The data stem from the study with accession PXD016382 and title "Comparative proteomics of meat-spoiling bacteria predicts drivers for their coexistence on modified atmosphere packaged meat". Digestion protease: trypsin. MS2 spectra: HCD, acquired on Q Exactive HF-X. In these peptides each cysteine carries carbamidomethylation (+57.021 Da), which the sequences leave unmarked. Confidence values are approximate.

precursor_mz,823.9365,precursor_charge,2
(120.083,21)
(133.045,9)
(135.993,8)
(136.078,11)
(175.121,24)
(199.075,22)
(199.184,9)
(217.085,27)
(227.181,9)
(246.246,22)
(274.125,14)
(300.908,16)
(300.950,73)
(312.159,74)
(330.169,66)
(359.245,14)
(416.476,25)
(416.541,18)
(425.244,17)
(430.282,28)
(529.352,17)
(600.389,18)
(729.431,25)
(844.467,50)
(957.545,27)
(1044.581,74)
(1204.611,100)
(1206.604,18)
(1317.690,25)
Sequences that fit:
1. ESIICSLDEAVAALR, probability 0.99
Error: +14.5 ppm
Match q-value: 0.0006
Source protein: Carbamate kinase (arcC, A0AAW9K080)
Organism: Carnobacterium maltaromaticum
Observed mass: 1645.858 Da
Residues whose order the peaks leave open: E1-S2, A13-L14
Fragment annotation:
mz,ion
133.045,C(cam) immonium
175.121,y(1)
199.075,b(2)-H2O
217.085,b(2)
274.125,internal IC
312.159,b(3)-H2O
330.169,b(3)
359.245,y(3)
425.244,b(4)-H2O
430.282,y(4)
529.352,y(5)
600.389,y(6)
729.431,y(7)
844.467,y(8)
957.545,y(9)
1044.581,y(10)
1204.611,y(11)
1317.690,y(12)